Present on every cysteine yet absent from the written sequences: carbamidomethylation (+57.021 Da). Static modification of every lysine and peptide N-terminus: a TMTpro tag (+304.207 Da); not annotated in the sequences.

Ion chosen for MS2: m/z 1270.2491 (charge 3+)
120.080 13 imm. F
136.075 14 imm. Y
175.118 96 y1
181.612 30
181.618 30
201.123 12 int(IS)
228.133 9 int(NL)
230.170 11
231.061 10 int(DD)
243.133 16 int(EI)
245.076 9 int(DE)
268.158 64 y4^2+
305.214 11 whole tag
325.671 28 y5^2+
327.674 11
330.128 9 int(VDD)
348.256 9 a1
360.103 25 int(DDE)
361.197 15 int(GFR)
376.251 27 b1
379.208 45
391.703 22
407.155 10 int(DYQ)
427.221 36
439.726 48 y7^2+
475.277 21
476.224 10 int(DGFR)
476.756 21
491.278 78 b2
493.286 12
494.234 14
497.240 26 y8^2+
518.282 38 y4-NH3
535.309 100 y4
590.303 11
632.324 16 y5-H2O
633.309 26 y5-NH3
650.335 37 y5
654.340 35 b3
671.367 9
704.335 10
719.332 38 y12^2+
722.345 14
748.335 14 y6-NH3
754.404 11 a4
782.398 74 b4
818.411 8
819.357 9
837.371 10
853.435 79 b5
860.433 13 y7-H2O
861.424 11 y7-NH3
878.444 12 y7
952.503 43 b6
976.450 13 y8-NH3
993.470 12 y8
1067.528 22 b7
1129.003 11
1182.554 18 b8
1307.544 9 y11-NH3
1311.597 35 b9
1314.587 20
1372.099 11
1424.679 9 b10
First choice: ADYQAVDDEIEANLEEFDISEDDIDDGFRR (0.99)
Share of listed intensity explained: 77% | Protein: Calpain-2 catalytic subunit (CAPN2, P17655) | Organism: Homo sapiens | Measured neutral mass: 3807.725 Da | Stretches of unproven order: E11-D18, I19-D22, I24-D25, G27-R29

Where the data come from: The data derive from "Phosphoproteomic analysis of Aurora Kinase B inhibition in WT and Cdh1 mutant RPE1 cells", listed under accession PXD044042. The sample is from Homo sapiens. The sample: strain: RPE1; material: cells; tmt mix: wild type and Cdh1 mutant, barasertib and untreated. Enzyme used for proteolysis: trypsin. Data were collected with HCD fragmentation on Orbitrap Eclipse.